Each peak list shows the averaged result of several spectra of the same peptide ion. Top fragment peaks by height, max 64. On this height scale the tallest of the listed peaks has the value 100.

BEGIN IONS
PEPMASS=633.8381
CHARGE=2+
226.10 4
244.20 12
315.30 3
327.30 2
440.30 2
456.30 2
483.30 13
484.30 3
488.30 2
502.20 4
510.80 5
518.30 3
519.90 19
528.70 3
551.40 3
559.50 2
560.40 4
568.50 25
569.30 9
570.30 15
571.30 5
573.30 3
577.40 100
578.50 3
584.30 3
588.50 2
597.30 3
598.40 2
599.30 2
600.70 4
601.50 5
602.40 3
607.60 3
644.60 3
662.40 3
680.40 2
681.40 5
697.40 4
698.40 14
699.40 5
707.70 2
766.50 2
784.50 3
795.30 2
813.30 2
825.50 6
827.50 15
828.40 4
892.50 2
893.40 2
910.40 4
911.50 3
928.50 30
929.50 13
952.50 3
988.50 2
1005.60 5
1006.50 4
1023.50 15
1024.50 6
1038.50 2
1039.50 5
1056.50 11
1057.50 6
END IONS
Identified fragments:
- y2, 244.20
- y3, 315.30
- b4, 440.30
- y5, 483.30
- y5+i, 484.30
- y10-H2O(2+), 519.90
- b5-H2O, 551.40
- y11-H2O(2+), 568.50
- b5, 569.30
- y6, 570.30
- y6+i, 571.30
- y11(2+), 577.40
- y7-NH3, 681.40
- b6, 697.40
- y7, 698.40
- y7+i, 699.40
- b7, 784.50
- y8, 827.50
- y8+i, 828.40
- y9-H2O, 910.40
- y9, 928.50
- y9+i, 929.50
- b9, 952.50
- b10-H2O, 1005.60
- b10, 1023.50
- b10+i, 1024.50
- y10-H2O, 1038.50
- y10-NH3, 1039.50
- y10, 1056.50
- y10+i, 1057.50
Shortlist: {"LPQTEQSPAAPK": "99%"}
Molecular formula: C55H91N15O19 | Monoisotopic mass: 1265.6616 Da | Protein: Probable phospholipid transport protein YdbH (ydbH, P52645) | Residues: 102-113 | Organism: Escherichia coli | Residues the ladder does not order: P8-A9, P11-K12

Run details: Species: Escherichia coli. The fragments were produced by CID. Fragment tolerance: 0.5 m/z.